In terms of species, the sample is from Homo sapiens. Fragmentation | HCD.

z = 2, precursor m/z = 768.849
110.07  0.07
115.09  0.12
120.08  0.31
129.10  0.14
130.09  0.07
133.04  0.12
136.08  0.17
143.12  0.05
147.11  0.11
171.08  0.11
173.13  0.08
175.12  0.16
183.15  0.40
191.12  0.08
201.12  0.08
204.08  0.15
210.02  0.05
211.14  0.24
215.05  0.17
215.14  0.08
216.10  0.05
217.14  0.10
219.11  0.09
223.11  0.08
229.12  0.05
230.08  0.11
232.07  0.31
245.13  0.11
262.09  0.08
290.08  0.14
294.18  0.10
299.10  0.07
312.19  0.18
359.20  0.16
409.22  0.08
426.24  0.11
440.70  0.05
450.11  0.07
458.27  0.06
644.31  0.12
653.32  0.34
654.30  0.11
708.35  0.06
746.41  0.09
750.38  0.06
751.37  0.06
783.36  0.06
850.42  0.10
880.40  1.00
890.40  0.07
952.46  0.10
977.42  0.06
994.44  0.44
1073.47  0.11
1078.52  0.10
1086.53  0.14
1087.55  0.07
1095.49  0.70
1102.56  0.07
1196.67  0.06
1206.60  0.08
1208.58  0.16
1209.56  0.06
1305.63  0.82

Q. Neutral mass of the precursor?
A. Applying (m/z − 1.00728) × 2 yields 1535.683 Da.

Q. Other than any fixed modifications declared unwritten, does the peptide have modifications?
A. Yes, the peptide carries carbamidomethylation on C2.

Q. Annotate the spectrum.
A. 175.12 = y(1), 409.22 = y(3), 654.30 = y(5), 880.40 = y(7), 440.70 = y(7)(2+), 994.44 = y(8), 1095.49 = y(9), 1208.58 = y(10), 1305.63 = y(11), 653.32 = y(11)(2+), 232.07 = b(2), 977.42 = y(8)-NH3, 644.31 = y(11)-H2O(2+), 204.08 = a(2), 183.15 = internal-PL-CO, 211.14 = internal-PL, 215.14 = internal-LT, 216.10 = internal-TN, 294.18 = internal-PLT-H2O, 312.19 = internal-PLT, 426.24 = internal-PLTN, 120.08 = immonium F, 133.04 = immonium C(cam)

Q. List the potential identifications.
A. AC[+57.0215]PLTNPENMFSR
Estimated probability: 0.99
Lower-ranked matches: none

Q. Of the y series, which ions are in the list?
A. y1, y3, y5, y7, y8, y9, y10 and y11.

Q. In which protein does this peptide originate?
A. Basement membrane-specific heparan sulfate proteoglycan core protein (HSPG2, P98160), residues 1614 to 1626.